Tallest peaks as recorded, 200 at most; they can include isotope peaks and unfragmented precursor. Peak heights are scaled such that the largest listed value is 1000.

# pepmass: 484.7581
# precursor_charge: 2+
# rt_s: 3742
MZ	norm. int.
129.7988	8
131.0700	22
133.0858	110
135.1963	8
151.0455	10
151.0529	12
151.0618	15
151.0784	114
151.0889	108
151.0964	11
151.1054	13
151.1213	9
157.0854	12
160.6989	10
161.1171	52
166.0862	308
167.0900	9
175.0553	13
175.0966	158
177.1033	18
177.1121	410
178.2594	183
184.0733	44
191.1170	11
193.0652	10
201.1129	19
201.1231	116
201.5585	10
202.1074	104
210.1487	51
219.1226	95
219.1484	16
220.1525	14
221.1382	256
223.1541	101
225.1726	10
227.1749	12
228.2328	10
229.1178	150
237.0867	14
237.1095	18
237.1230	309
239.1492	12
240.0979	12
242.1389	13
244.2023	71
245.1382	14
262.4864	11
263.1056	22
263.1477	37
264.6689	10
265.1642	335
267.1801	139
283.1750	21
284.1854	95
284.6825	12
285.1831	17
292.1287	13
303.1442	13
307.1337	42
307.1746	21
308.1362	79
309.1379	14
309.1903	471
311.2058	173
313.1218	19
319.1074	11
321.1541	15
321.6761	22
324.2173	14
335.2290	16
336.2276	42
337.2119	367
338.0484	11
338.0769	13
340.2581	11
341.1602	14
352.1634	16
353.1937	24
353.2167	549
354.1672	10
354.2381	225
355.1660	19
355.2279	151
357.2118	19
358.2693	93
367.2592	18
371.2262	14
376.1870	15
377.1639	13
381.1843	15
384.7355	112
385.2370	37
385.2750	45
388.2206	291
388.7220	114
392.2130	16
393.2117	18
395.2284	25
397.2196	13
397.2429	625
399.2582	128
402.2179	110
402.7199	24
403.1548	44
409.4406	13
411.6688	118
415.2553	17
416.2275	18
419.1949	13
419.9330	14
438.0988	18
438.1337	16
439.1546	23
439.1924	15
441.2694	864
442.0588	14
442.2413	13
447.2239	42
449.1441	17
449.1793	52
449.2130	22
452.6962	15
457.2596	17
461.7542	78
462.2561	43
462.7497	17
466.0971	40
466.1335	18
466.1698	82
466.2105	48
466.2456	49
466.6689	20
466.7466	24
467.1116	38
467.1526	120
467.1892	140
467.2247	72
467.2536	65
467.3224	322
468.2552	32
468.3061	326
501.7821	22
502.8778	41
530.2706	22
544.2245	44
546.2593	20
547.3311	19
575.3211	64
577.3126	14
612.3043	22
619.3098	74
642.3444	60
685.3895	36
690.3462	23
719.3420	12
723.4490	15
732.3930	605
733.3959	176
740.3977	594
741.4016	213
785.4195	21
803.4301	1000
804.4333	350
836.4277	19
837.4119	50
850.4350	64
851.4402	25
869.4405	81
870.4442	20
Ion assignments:
b7	803.4301
b6	732.3930
y6	740.3977
b7 isotope	804.4333
y2	237.1230
y1	166.0862
y6 isotope	741.4016
b6 isotope	733.3959
b2	229.1178
a2	201.1231
b7++	402.2179
y7	869.4405
b5	619.3098
int. DFIA	447.2239
b7++ isotope	402.7199
y5	612.3043
b7-H2O	785.4195
y7 isotope	870.4442
b3	357.2118
b7-H2O++	393.2117
int. DFI	376.1870
y1 isotope	167.0900
Possible sequences: {"VEKDFIAF": "confident"}
PTMs: none | Molecular formula: C47H69N9O13 | Precursor neutral mass: 967.502 Da | Order not shown by the fragments: D4-F5

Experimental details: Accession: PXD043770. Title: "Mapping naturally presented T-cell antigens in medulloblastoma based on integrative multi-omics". The sample originates from Homo sapiens. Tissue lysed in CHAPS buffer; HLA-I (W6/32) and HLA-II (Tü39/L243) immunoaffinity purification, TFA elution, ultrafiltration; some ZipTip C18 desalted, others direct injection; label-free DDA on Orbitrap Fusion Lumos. Sample details: material: brain tumor tissue; clinical group: medulloblastoma; extract: HLA class I immunoprecipitation (W6/32). Protease treatment was omitted before the peptides were measured. The fragmentation method was CID, and the measurements were made on Orbitrap Fusion Lumos.